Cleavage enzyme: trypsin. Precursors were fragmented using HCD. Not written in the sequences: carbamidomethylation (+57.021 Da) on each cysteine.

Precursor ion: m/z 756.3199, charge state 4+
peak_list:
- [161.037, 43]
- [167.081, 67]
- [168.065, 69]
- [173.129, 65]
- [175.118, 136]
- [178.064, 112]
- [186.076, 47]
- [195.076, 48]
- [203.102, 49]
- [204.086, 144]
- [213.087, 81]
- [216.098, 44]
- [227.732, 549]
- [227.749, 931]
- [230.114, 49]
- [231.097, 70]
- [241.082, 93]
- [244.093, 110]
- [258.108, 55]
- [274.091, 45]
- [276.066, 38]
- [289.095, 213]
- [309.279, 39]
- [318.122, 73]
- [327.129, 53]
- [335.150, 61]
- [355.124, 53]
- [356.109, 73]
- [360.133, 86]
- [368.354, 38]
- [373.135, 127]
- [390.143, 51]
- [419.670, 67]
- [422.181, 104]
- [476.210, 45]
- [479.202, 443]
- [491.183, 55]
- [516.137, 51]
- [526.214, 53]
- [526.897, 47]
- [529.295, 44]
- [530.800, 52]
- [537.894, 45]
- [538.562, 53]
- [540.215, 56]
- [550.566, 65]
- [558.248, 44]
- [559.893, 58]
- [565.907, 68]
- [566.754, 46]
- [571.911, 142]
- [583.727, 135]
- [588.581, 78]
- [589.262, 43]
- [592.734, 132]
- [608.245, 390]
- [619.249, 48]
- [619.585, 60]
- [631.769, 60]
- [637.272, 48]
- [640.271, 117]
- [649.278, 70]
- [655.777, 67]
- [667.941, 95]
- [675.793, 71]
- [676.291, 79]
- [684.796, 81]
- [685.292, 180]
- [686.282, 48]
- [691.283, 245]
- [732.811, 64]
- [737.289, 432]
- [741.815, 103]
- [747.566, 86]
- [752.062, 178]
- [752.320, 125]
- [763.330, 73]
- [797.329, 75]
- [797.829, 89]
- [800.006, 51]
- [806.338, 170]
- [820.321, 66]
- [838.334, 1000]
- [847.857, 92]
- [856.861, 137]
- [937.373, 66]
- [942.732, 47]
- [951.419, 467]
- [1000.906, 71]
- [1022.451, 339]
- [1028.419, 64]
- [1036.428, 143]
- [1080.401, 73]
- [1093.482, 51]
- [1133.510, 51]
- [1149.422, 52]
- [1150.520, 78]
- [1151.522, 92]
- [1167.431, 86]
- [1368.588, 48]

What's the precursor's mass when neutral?
Subtract 1.00728 from the m/z and multiply the result by 4: 3021.250 Da.

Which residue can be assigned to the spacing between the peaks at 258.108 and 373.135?
The peaks are 115.027 apart, matching aspartate (D) with residue mass 115.027.

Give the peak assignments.
175.12 [y1] | 216.10 [int(NE-CO)] | 230.11 [a2] | 231.10 [y4-H2O++] | 241.08 [b2-NH3] | 244.09 [int(NE)] | 258.11 [b2] | 276.07 [int(DC)] | 289.10 [int(CQ)] | 318.12 [y2-NH3] | 335.15 [y2] | 355.12 [b3-H2O] | 356.11 [b3-NH3] | 360.13 [int(CQA)] | 373.14 [b3] | 390.14 [int(TCQ)] | 419.67 [y7++] | 422.18 [y3] | 476.21 [y8++] | 479.20 [y4] | 516.14 [b4-NH3] | 540.22 [b10-H2O++] | 566.75 [y10-H2O++] | 583.73 [b11-H2O++] | 592.73 [b11++] | 608.25 [y5] | 640.27 [b12-H2O++] | 649.28 [b12++] | 655.78 [y11++] | 675.79 [b13-H2O++] | 676.29 [b13-H2O++ 13C] | 684.80 [b13++] | 732.81 [b14-H2O++] | 737.29 [y6] | 741.82 [b14++] | 752.06 [precursor-NH3++++] | 752.32 [precursor-NH3++++ 13C] | 797.33 [b15-H2O++] | 797.83 [b15-NH3++] | 806.34 [b15++] | 820.32 [y7-H2O] | 838.33 [y7] | 847.86 [b16-H2O++] | 856.86 [b16++] | 951.42 [y8] | 1000.91 [b18++] | 1022.45 [y9] | 1036.43 [b19++] | 1080.40 [b10-NH3] | 1150.52 [y10] | 1151.52 [y10 13C] | 1167.43 [b11-NH3] | 1368.59 [b13]

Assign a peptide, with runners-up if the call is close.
{"QEDCPGSHSVSLANETCQALTEEGSCR": 0.99}

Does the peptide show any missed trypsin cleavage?
The peptide contains none.

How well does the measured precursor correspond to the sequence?
Error +0.2 ppm vs. calculated m/z 756.3197.

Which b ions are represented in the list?
b2, b3, b11, b12, b13, b14, b15, b16, b18 and b19.

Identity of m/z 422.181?
For m/z 422.181, the assignment is y3: the last 3 residues (SCR), charge 1+.